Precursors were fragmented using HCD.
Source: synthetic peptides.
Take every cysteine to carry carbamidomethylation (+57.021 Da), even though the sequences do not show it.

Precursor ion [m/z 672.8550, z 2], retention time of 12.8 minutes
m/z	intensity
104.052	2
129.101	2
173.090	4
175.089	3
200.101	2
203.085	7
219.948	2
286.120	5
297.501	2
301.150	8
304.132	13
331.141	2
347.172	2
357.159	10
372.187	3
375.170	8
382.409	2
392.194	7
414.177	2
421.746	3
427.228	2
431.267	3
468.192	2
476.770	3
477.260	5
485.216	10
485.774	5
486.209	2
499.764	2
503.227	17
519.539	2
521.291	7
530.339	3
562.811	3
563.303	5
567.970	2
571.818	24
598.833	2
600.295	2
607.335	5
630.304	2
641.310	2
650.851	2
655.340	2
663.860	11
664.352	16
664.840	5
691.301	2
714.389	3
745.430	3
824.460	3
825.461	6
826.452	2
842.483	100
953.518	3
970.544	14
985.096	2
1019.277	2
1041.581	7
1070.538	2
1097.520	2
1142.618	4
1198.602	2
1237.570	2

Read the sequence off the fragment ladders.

The precursor ion at m/z 672.8550 carries charge 2+, so its neutral mass is 1343.695 Da.

y ladder, read from the C-terminal end, beginning with water plus a proton (19.018):
y 431.267: +412.249 = a stretch of undetermined residues
y 530.339: +99.072 = V
y 745.430: +215.091 = a mass that would fit N + T, or Q + S
y 842.483: +97.053 = P
y 970.544: +128.061 = Q
y 1041.581: +71.037 = A
y 1142.618: +101.037 = T
Subtracting the last y ion from MH+: 202.08 = a mass that would fit A + M, or T + T

b ladder as read from the N-terminus, with a proton (1.007) as the base:
b2 203.085: +202.078 = a mass that would fit A + M, or D + S, or T + T
b3 304.132: +101.047 = T
b4 375.170: +71.038 = A
b5 503.227: +128.057 = Q
b 1070.538: +567.311 = a stretch of undetermined residues
b 1198.602: +128.064 = Q
The gap from the last b ion to the whole peptide (MH+, less water) is 128.09, which corresponds to K

b 1070.538 plus y 431.267 differs from the neutral mass plus two protons by 156.09 = R

So far the sequence reads <202.078>TAQP<215.091>VRQK, with masses in place of the unread parts.

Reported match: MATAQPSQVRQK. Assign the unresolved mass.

Gap 202.078 -> MA (202.078)
Gap 215.091 -> SQ (215.091)
Calculated mass 1343.698 Da; observed 1343.695 Da.

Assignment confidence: 99%
What each peak is: 431.267 is y_3, 530.339 is y_4, 745.430 is y_6, 842.483 is y_7, 421.746 is y_7²⁺, 970.544 is y_8, 485.774 is y_8²⁺, 1041.581 is y_9, 521.291 is y_9²⁺, 1142.618 is y_10, 571.818 is y_10²⁺, 607.335 is y_11²⁺, 203.085 is b_2, 304.132 is b_3, 375.170 is b_4, 503.227 is b_5, 1070.538 is b_10, 1198.602 is b_11, 129.101 is y_1-H2O, 825.461 is y_7-NH3, 953.518 is y_8-NH3, 476.770 is y_8-H2O²⁺, 477.260 is y_8-NH3²⁺, 562.811 is y_10-H2O²⁺, 563.303 is y_10-NH3²⁺, 286.120 is b_3-H2O, 357.159 is b_4-H2O, 485.216 is b_5-H2O, 175.089 is a_2, 347.172 is a_4, 173.090 is int. AT, 200.101 is int. AQ, 301.150 is int. TAQ, 372.187 is int. ATAQ, 104.052 is immonium M